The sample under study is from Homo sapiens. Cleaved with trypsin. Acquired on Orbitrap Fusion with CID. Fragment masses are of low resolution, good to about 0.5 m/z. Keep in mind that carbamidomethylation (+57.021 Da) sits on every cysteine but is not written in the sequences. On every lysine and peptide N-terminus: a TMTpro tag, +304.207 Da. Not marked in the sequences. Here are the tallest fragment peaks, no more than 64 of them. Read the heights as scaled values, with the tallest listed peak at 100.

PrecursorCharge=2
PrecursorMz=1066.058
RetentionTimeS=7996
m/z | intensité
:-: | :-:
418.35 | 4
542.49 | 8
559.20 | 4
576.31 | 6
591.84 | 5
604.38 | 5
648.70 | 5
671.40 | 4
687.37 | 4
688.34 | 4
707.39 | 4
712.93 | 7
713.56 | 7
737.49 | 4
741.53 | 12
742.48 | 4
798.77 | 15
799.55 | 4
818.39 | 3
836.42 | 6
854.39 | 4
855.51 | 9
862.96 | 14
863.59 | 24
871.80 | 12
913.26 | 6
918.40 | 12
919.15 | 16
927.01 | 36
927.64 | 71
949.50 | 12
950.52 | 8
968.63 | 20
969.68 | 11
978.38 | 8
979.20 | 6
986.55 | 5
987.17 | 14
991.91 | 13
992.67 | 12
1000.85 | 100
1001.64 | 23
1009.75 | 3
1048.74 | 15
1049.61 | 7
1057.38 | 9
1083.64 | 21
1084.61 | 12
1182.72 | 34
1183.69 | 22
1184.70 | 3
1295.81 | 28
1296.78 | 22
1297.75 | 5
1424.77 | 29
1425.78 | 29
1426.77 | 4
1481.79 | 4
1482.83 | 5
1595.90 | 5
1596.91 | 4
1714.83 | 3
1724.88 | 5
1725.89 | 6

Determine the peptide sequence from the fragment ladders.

Precursor (2+) at m/z 1066.058: neutral mass 2130.101 Da.

We read the y series from the C-terminus, starting from water plus a proton (19.018):
y ion 707.39: +688.37 = residues left unassigned
y ion 836.42: +129.03 = E
y ion 949.50: +113.08 = L/I
y ion 1048.74: +99.24 = V
Going from the last y ion to the whole peptide (MH+): 1082.37 = residues left unassigned

b ions read from the N-terminal end; the starting point is a proton (1.007):
b1 418.35: +417.34 = L/I with the terminal +304.21
b ion 604.38: +186.03 = a gap consistent with W, or A + D, or E + G, or S + V
b ion 741.53: +137.15 = H
b ion 855.51: +113.98 = N
b ion 968.63: +113.12 = L/I
b ion 1083.64: +115.01 = D
b ion 1182.72: +99.08 = V
b ion 1295.81: +113.09 = L/I
b ion 1424.77: +128.96 = E
b ion 1481.79: +57.02 = G
b ion 1595.90: +114.11 = N
b ion 1724.88: +128.98 = E
From the final b ion to the whole peptide (MH+ minus water): 388.22 = residues left unassigned

Sequence with mass gaps: L<gap 186.03>HNLDVLEGNE<gap 388.22>. Any L could be I.

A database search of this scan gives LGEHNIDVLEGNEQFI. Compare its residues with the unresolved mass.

186.03 Da is GE, whose residues add up to 186.064.
388.22 Da is QFI, whose residues add up to 388.211.
Calculated mass 2130.092 Da; observed 2130.101 Da.

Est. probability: 99%
Annotation:
b1	418.35
a3	576.31
b3	604.38
y6	707.39
b10²⁺	712.93
a4	713.56
b4	741.53
b4+i	742.48
b12²⁺	798.77
y7-H2O	818.39
y7	836.42
b5	855.51
b13²⁺	862.96
b14²⁺	927.01
y8	949.50
b6	968.63
b6+i	969.68
b15²⁺	1000.85
y9	1048.74
y9+i	1049.61
precursor-H2O²⁺	1057.38
b7	1083.64
b7+i	1084.61
b8	1182.72
b8+i	1183.69
b9	1295.81
b9+i	1296.78
b10	1424.77
b10+i	1425.78
b11	1481.79
b12	1595.90
b12+i	1596.91
b13	1724.88
b13+i	1725.89